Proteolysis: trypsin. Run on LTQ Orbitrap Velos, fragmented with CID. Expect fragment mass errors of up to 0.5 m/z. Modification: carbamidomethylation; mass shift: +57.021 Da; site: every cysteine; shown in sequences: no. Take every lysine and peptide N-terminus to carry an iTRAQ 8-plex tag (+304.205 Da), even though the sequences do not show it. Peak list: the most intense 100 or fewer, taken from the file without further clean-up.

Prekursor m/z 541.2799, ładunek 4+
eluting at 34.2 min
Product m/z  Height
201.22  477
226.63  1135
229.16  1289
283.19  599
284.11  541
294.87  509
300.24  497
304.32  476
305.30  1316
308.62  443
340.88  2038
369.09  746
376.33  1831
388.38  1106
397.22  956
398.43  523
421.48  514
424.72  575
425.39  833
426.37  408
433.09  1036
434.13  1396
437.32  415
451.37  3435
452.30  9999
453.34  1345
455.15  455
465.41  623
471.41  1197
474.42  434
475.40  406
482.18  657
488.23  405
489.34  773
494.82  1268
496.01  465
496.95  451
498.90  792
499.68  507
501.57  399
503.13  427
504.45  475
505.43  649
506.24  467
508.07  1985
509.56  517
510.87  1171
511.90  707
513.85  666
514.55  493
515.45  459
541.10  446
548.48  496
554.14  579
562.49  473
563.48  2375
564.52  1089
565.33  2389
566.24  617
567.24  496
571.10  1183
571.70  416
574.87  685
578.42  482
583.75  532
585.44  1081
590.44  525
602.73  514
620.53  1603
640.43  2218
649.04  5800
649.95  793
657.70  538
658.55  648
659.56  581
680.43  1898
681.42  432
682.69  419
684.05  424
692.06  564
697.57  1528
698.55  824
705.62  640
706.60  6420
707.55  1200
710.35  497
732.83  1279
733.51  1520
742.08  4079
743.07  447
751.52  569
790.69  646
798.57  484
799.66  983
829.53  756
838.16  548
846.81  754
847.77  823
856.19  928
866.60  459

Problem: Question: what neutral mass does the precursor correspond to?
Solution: Subtract 1.00728 from the m/z and multiply the result by 4: 2161.090 Da.

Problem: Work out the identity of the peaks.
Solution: y4 2+ at 425.39, y1 at 451.37, b1 at 452.30, b1 isotope at 453.34, y9 3+ at 471.41, y6 2+ at 563.48, b2 at 565.33, b2 isotope at 566.24, y7 2+ at 620.53, y8 2+ at 649.04, b3 at 680.43, b3 isotope at 681.42, y9 2+ at 706.60, y10 2+ at 742.08, b4 at 751.52, y11 2+ at 799.66, y12 2+ at 856.19, b5 at 866.60

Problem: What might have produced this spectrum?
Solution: M(+15.99)LDADGNEM(+15.99)IERK, probability 99%

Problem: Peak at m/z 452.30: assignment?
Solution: At m/z 452.30: b1, corresponding to the first residue (M), charge 1+.

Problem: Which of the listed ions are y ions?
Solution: y1, y4, y6, y7, y8, y9, y10, y11 and y12.

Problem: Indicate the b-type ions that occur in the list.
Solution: b1, b2, b3, b4 and b5.